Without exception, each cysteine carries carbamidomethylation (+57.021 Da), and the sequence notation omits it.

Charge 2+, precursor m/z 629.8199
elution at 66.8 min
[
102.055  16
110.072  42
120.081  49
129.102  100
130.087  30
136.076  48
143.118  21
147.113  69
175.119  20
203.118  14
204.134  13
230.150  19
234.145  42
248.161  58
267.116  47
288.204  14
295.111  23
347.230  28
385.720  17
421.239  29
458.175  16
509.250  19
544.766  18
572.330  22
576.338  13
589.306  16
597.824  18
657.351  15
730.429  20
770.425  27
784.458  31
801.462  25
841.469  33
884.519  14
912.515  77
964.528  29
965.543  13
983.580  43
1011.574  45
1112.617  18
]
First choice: M[Oxidation]FYAHFVLSK (0.99)
Modified residues: oxidation on M1
Formula: C61H87N13O14S
Share of listed intensity explained: 49%
Bonds covered: 6 of 9
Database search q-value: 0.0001
Protein's organism: Homo sapiens
Precursor neutral mass: 1257.625 Da
Order not fixed by the main ion series: M1-F2, H5-V7
Fragment ions: imm(H) at 110.072; imm(F) at 120.081; y1-H2O at 129.102; y1-NH3 at 130.087; imm(Y) at 136.076; y1 at 147.113; y2 at 234.145; a2 at 267.116; b2 at 295.111; y3 at 347.230; b3 at 458.175; y5-NH3 at 576.338; prec-CH4SO++ at 597.824; y6 at 730.429; y7 at 801.462; y8 at 964.528

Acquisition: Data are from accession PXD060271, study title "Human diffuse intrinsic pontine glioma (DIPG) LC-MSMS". Origin (species): Homo sapiens. Conditions of this sample: material: cells; extract: anti-Flag immunoprecipitation. Proteins were digested with trypsin. Note that the data were acquired on Q Exactive HF with HCD fragmentation.